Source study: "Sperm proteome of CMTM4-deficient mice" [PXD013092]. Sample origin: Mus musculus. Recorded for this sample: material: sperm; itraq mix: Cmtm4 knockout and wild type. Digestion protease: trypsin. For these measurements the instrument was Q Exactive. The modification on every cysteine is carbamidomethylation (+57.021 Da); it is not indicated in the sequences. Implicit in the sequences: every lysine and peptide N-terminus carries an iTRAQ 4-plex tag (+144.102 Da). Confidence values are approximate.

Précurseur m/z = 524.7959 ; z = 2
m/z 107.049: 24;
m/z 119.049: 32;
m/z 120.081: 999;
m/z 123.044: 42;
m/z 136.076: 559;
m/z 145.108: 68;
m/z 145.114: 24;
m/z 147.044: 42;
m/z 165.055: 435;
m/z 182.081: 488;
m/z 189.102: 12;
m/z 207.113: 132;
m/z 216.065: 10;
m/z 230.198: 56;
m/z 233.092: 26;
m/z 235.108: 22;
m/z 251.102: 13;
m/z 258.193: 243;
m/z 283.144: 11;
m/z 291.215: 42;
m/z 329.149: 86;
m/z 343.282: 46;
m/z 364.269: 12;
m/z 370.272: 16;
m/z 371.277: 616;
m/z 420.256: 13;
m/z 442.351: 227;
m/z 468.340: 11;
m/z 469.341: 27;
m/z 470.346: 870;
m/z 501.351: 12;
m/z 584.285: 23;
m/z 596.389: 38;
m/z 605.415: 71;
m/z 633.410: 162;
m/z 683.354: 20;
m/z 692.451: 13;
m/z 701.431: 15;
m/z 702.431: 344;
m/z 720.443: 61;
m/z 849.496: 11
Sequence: LLVYSFY
Estimated probability: 99%
Monoisotopic mass: 1047.5763 Da; Error: +0.9 ppm; Matched intensity: 85%; Observed mass: 1047.577 Da; Peptide ends: one end was not made by the enzyme; Stretches of unproven order: none
Assigned peaks: 120.08 (Imm-F); 136.08 (Imm-Y); 145.11 (intact tag); 182.08 (y1); 207.11 (int SF-CO); 230.20 (a1); 233.09 (int YS-H2O); 235.11 (int SF); 251.10 (int YS); 258.19 (b1); 329.15 (y2); 343.28 (a2); 371.28 (b2); 442.35 (a3); 470.35 (b3); 605.42 (a4); 633.41 (b4); 702.43 (b5-H2O); 720.44 (b5); 849.50 (b6-H2O)